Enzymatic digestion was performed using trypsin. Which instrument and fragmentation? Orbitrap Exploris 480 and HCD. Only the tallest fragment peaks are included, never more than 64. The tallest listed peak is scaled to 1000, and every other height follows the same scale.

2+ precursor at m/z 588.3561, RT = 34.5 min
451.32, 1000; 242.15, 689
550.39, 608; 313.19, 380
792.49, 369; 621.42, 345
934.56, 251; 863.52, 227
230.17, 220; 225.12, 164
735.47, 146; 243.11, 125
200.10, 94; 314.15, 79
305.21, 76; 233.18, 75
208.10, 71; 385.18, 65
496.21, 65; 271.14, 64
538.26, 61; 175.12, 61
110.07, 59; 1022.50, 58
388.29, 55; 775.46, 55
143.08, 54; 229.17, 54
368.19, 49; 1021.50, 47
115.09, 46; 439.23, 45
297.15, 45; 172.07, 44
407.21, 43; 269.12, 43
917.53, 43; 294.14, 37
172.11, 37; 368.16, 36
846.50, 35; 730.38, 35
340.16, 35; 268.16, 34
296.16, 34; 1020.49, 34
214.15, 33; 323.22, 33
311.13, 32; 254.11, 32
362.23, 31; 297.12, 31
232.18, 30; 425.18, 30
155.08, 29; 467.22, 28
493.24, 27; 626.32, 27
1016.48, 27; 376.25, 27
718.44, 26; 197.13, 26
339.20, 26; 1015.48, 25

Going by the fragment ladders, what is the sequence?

With a charge of 2+, the precursor at m/z 588.3561 amounts to 1174.698 Da as a neutral molecule.

From a start of water plus a proton (19.018), the y ions read from the C-terminal end:
y1 451.32: +432.30 = K(+304.21)
y2 550.39: +99.07 = V
y3 621.42: +71.03 = A
y4 735.47: +114.05 = N
y5 792.49: +57.02 = G
y6 863.52: +71.03 = A
y7 934.56: +71.04 = A
Gap from the last y ion to MH+: 241.14 = perhaps L/I + Q (order unknown)

Series: b; read from: N-terminus; start: a proton (1.007):
b2 242.15: +241.14 = perhaps L/I + Q (order unknown)
b3 313.19: +71.04 = A
b ion 626.32: +313.13 = an unassigned stretch
From the last b ion to the whole peptide (MH+ - H2O): 531.37 = perhaps K(+304.21) + V (order unknown)

Combined: (241.14 Da)AAGNAVK[TMTpro]. These steps give only the mass of each gap.

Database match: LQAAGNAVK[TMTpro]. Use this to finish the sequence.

The gap of 241.14 is LQ, calculated 241.143.
Peptide mass: 1174.699 Da (calculated).

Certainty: very strong, 99%
Peaks accounted for: [(115.09, "internal-AA-CO"), (143.08, "internal-AA"), (172.07, "internal-GN"), (172.11, "internal-QA-CO"), (200.10, "internal-QA"), (214.15, "a2"), (225.12, "b2-NH3"), (242.15, "b2"), (243.11, "internal-AGN"), (271.14, "internal-QAA"), (296.16, "b3-NH3"), (305.21, "whole tag"), (313.19, "b3"), (314.15, "internal-AAGN"), (451.32, "y1"), (538.26, "b6-NH3"), (550.39, "y2"), (621.42, "y3"), (626.32, "b7"), (718.44, "y4-NH3"), (735.47, "y4"), (775.46, "y5-NH3"), (792.49, "y5"), (846.50, "y6-NH3"), (863.52, "y6"), (917.53, "y7-NH3"), (934.56, "y7")]